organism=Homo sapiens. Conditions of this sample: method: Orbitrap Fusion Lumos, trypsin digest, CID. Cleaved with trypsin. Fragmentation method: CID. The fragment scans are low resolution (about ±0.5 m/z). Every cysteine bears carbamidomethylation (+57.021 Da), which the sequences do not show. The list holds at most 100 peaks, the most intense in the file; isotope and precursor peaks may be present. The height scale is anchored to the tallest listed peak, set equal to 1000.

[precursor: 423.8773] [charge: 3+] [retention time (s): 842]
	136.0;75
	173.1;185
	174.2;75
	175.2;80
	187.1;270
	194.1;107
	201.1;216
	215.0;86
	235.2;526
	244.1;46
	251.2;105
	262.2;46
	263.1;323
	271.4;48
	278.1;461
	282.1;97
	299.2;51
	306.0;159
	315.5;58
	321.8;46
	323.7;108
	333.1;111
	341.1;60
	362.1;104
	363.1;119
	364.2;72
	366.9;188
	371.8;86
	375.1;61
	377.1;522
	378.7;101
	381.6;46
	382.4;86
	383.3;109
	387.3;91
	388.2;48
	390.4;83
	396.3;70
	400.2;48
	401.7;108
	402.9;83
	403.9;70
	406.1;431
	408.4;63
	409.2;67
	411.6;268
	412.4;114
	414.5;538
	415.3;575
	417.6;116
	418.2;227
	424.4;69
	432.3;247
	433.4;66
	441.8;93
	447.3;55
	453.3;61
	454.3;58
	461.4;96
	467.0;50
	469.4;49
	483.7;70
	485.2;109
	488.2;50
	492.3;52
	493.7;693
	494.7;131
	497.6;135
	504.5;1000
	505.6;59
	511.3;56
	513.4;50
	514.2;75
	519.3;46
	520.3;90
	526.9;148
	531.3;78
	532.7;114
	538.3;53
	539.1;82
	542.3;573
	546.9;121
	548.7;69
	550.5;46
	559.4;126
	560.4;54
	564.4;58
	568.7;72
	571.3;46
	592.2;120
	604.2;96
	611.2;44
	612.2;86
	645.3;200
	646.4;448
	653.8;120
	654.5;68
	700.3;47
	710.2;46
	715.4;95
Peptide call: unidentified
Observed mass: 1268.610 Da